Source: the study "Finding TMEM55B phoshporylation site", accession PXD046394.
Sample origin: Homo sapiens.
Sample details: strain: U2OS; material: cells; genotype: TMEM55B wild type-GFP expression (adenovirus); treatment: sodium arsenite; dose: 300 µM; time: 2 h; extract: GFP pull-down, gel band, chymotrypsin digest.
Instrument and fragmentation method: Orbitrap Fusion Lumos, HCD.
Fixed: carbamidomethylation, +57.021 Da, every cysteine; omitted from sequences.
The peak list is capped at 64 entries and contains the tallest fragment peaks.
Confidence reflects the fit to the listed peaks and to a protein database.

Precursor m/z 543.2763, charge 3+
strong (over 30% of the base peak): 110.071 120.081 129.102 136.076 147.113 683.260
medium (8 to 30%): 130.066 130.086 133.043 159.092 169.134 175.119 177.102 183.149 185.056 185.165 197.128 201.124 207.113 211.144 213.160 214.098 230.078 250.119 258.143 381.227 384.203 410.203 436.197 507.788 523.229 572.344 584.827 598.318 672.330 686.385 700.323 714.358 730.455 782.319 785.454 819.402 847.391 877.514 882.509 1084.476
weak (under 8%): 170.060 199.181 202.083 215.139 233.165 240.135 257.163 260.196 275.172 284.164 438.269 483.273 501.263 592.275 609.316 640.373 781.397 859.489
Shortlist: {"DNTEPGHFQTLLQK": "near certain, 99%"}
Mods: none | Chemical formula: C71H110N20O24 | Theoretical neutral mass: 1626.8002 Da | Source protein: TBC1 domain family member 2B (TBC1D2B, Q9UPU7) | Residues: 685-698 | Protein's organism: Homo sapiens | Residues whose order the peaks leave open: D1-N2, T3-E4, P5-G6, Q9-L12
Assigned peaks:
110.071	imm H
120.081	imm F
129.102	y1-H2O
130.086	y1-NH3
147.113	y1
202.083	a2
230.078	b2
257.163	y2-H2O
258.143	y2-NH3
275.172	y2
507.788	y8++
584.827	y10++
730.455	y6
877.514	y7
Likely co-fragmented peptide: VFHVGCFVCSTCR (3+), giving y1 175.119, b3 384.203, y3 436.197, b4 483.273, y4 523.229, y5 683.260, b6 700.323, b7 847.391